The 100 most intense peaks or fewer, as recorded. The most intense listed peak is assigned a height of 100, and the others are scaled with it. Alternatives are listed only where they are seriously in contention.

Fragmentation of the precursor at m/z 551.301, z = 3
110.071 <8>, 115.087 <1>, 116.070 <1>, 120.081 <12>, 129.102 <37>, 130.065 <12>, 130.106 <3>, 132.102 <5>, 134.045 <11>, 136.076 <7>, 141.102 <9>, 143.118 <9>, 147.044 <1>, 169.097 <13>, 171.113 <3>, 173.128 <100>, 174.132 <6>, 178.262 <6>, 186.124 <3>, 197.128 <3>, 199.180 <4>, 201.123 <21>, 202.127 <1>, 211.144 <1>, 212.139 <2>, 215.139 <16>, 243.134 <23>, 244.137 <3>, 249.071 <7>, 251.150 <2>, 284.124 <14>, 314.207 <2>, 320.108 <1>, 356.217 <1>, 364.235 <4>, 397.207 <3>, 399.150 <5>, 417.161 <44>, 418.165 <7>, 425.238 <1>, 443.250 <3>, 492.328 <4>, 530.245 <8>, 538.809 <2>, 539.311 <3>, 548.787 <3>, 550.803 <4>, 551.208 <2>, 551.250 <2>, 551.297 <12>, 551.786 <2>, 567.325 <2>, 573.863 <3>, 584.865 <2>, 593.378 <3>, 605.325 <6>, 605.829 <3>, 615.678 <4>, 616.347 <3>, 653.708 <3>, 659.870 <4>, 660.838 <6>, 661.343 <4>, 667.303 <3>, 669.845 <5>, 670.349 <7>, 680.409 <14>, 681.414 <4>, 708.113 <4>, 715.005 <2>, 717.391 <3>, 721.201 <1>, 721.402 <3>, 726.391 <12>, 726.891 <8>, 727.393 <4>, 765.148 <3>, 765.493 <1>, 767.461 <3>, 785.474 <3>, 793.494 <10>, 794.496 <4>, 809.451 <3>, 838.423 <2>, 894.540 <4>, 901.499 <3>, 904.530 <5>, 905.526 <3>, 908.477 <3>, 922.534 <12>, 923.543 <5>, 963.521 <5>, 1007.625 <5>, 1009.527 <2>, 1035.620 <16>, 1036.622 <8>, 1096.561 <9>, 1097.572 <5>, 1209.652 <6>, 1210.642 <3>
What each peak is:
- 134.045: y1 +D
- 249.071: y2 +D
- 320.108: y3 +A
- 417.161: y4 +P
- 530.245: y5 +L
- 667.303: y6 +H
- 908.477: y8 +KL
- 1009.527: y9 +T
- 1096.561: y10 +S
- 548.787: y10(2+)
- 1209.652: y11 +L
- 605.325: y11(2+)
- 669.845: y12(2+) +E
- 726.391: y13(2+) +I
- 201.123: b2 +SL
- 314.207: b3 +I
- 443.250: b4 +E
- 399.150: y4-H2O
- 660.838: y12-H2O(2+)
- 717.391: y13-H2O(2+)
- 425.238: b4-H2O
- 173.128: a2
- 551.297: parent(3+)
- 141.102: int PA-CO
- 169.097: int PA
- 211.144: int LP
- 215.139: int IE-CO
- 243.134: int IE
- 251.150: int LH
- 284.124: int PAD
- 356.217: int LIE
- 364.235: int LHL
- 397.207: int LPAD
- 492.328: int KLHL
- 110.071: immonium H
- 174.132: a2 isotope
- 202.127: b2 isotope
- 244.137: int IE isotope
- 418.165: y4 isotope
- 605.829: y11(2+) isotope
- 661.343: y12-H2O(2+) isotope
- 670.349: y12(2+) isotope
- 726.891: y13(2+) isotope
- 727.393: y13(2+) 2nd isotope
- 1097.572: y10 isotope
Top hit: SLIELSTKLHLPADD
Chance of being right: 0.99
Modified residues: none; Chemical formula: C73H122N18O25; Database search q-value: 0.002; Taxon: Homo sapiens; Measured neutral mass: 1650.881 Da; Order not fixed by the main ion series: S1-L2, K8-L9

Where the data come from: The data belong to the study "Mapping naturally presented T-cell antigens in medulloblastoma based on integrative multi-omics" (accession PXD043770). The biological source of the sample is Homo sapiens. Tissue lysed in CHAPS buffer; HLA-I (W6/32) and HLA-II (Tü39/L243) immunoaffinity purification, TFA elution, ultrafiltration; some ZipTip C18 desalted, others direct injection; label-free DDA on Orbitrap Fusion Lumos. The sample: material: brain tumor tissue; clinical group: medulloblastoma; extract: HLA class II immunoprecipitation (Tü39 and L243). Protease: none. Instrument: Orbitrap Fusion Lumos; fragmentation: HCD.